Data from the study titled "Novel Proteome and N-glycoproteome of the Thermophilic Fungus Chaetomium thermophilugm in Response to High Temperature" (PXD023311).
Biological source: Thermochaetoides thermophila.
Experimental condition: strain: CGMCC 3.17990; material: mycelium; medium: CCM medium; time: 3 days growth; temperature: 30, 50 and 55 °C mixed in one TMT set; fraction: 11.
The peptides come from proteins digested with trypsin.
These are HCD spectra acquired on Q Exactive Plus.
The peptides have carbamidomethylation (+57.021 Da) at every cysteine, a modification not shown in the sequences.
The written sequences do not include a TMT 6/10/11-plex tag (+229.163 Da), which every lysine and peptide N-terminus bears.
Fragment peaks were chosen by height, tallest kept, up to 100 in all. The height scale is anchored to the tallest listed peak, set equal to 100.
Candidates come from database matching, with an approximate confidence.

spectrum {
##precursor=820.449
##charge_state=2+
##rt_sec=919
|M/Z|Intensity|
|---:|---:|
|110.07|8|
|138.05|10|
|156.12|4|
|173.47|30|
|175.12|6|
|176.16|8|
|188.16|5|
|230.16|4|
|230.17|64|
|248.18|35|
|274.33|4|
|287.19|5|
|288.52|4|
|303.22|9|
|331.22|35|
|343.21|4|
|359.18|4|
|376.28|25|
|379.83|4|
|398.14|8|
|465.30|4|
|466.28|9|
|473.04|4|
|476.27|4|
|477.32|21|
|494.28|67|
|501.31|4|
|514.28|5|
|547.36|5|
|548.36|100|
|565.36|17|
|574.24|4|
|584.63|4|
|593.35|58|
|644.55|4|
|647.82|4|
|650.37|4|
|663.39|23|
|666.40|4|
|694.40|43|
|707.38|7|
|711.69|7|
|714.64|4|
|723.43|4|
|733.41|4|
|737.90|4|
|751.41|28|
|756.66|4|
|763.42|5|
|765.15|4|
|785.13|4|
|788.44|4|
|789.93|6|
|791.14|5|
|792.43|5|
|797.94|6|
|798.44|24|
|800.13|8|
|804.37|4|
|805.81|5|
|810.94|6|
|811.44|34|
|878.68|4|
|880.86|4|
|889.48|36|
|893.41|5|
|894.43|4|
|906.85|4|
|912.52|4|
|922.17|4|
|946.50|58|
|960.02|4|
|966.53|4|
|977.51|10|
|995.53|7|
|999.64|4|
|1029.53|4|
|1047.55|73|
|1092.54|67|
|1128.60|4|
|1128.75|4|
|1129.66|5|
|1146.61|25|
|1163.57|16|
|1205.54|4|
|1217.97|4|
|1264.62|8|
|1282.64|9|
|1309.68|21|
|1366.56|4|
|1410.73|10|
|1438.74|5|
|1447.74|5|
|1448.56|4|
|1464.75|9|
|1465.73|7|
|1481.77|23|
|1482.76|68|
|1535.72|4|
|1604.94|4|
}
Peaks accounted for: y1 +K at 376.28 | y2 +T at 477.32 | y3 +A at 548.36 | y4 +D at 663.39 | y5 +E at 792.43 | y6 +P at 889.48 | y7 +G at 946.50 | y8 +T at 1047.55 | y9 +V at 1146.61 | y10 +Y at 1309.68 | b1 +T at 331.22 | b2 +Y at 494.28 | b3 +V at 593.35 | b4 +T at 694.40 | b5 +G at 751.41 | b7 +PE at 977.51 | b8 +D at 1092.54 | b9 +A at 1163.57 | b10 +T at 1264.62 | y8-H2O at 1029.53 | y9-H2O at 1128.60 | b2-H2O at 476.27 | b5-H2O at 733.41 | a1 at 303.22 | a2 at 466.28 | a4 at 666.40 | a5 at 723.43 | p-H2O²⁺ at 811.44 | intact tag at 230.17
Likeliest peptide: TYVTGPEDATK
Estimated probability: 99%
Modifications: only the fixed ones; Molecular formula: C67[13C]8H120N14[15N]2O24; Monoisotopic mass: 1638.8870 Da; Intensity explained: 63%; Backbone bonds with an ion: 10 of 10; Protein match: Dienelactone hydrolase domain-containing protein (CTHT_0013300, G0S1E4); Residues: 125-135; Protein's organism: Chaetomium thermophilum; Residues whose order the peaks leave open: none